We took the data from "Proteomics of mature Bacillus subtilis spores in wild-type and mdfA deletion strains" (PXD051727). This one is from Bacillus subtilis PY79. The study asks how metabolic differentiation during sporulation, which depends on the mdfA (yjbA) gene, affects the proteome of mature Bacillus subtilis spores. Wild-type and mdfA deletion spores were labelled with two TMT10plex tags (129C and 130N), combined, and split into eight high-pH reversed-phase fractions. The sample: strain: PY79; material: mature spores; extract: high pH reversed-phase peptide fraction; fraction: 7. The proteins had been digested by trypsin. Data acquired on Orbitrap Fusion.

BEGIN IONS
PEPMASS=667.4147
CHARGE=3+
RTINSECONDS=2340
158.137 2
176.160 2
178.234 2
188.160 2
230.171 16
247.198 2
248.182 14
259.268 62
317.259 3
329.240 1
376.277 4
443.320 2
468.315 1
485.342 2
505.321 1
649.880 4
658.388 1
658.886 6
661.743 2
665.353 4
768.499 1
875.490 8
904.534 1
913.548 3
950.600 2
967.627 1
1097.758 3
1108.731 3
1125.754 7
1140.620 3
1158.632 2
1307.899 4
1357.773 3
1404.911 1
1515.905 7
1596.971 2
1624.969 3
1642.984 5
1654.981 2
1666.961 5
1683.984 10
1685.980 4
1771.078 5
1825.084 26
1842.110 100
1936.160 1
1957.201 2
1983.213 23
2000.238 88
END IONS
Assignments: 376.277 (y1 +K[TMT6plex]), 505.321 (y2 +E), 665.353 (y3 +C[Carbamidomethyl]), 875.490 (y5 +PI), 1515.905 (y9), 329.240 (b1 +[TMT6plex]-V), 485.342 (b2 +R), 768.499 (b5 +PSV), 1125.754 (b6 +K[TMT6plex]), 1624.969 (b10), 1654.981 (y10-NH3), 468.315 (b2-NH3), 1108.731 (b6-NH3), 1097.758 (a6), 1596.971 (a10), 661.743 (parent-NH3+++), 2000.238 (parent), 230.171 (cleaved tag)
Putative IDs:
#1 [TMT6plex]-VRPSVK[TMT6plex]PIC[Carbamidomethyl]EK[TMT6plex] (prob. 0.90)
Modified residues: a TMT 6/10/11-plex tag on the N-terminus, a TMT 6/10/11-plex tag on K6, carbamidomethylation on C9 and a TMT 6/10/11-plex tag on K11
Chemical formula: C81[13C]12H161N20[15N]3O22S
Calculated mass: 1999.2221 Da
Backbone bonds with an ion: 7 of 10
Species: Bacillus subtilis
Precursor neutral mass: 1999.222 Da